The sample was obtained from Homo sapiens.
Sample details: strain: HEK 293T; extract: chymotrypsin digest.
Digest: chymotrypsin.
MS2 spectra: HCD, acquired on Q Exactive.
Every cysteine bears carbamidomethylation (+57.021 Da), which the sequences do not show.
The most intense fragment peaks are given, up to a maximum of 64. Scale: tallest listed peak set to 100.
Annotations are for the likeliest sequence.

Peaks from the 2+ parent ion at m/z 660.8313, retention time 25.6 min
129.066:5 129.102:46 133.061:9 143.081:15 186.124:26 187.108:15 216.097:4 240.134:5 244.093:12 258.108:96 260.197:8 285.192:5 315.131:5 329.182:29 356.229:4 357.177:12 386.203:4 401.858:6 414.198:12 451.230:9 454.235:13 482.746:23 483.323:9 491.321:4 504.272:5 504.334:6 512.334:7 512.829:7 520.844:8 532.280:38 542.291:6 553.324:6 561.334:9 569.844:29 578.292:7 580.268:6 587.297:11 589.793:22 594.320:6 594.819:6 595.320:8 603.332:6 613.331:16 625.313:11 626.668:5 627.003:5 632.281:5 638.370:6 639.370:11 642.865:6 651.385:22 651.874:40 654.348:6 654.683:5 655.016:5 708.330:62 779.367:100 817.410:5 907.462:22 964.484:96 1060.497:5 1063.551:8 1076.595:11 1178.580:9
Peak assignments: 451.230 (y3), 580.268 (y4), 708.330 (y6), 779.367 (y7), 907.462 (y8), 454.235 (y8++), 964.484 (y9), 482.746 (y9++), 1063.551 (y10), 532.280 (y10++), 1178.580 (y11), 589.793 (y11++), 625.313 (y12++), 143.081 (b2), 258.108 (b3), 357.177 (b4), 414.198 (b5), 542.291 (b6), 613.331 (b7), 578.292 (b12++), 595.320 (b7-H2O), 329.182 (a4), 386.203 (a5), 129.066 (int AG), 186.124 (int GK), 285.192 (int VGK), 356.229 (int VGKA)
Candidate: AADVGKAGAEREF [firm]
PTMs: none
Molecular formula: C56H89N17O20
Calculated mass: 1319.6470 Da
Error: +0.8 ppm
Matched intensity: 64%
Protein: ADP/ATP translocase 2 (SLC25A5, P05141)
Protein's organism: Homo sapiens
Measured neutral mass: 1319.648 Da
Order taken from the database: G8-A9, R11-E12